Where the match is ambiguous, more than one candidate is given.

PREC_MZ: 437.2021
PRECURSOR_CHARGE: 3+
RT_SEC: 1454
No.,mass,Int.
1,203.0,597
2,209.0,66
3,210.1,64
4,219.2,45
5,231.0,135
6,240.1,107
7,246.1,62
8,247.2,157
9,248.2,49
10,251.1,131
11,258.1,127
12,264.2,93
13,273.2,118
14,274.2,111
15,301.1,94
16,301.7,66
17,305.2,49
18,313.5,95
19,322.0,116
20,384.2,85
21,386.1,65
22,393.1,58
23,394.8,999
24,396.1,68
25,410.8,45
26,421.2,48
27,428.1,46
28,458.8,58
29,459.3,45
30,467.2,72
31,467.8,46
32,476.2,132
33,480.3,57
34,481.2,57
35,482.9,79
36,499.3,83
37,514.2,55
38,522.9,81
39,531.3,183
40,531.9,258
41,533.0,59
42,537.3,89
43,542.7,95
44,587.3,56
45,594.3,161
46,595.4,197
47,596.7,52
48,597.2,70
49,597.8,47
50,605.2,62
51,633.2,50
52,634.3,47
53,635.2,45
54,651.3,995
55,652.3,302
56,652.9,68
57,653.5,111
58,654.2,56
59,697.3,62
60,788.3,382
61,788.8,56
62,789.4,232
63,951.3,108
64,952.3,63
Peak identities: 393.1 [y3 +AFR], 480.3 [y4 +S], 537.3 [y5 +G], 594.3 [y6 +G], 651.3 [y7 +G], 788.3 [y8 +H], 394.8 [y8^2+], 951.3 [y9 +Y], 476.2 [y9^2+], 231.0 [b2 +TE], 459.3 [b9^2+], 531.3 [y10-18^2+], 203.0 [a2], 652.3 [y7 M+1], 952.3 [y9 M+1]
Ranked matches:
  TEQYHGGGSAFR (confidence 0.99)
Chemical formula: C56H80N18O19; Calculated mass: 1308.5847 Da; Cleavages seen: 8 of 11; Neutral mass: 1308.584 Da

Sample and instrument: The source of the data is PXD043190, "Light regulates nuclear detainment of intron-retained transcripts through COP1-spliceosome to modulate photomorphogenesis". Material from Arabidopsis thaliana was analysed. Experimental condition: genotype: DCS5 overexpression (YFP tag); treatment: immunoprecipitation bait DCS5 (YFP tag). The digestion used trypsin. Spectra from Orbitrap Fusion, fragmentation method HCD. Expect fragment mass errors of up to 0.5 m/z.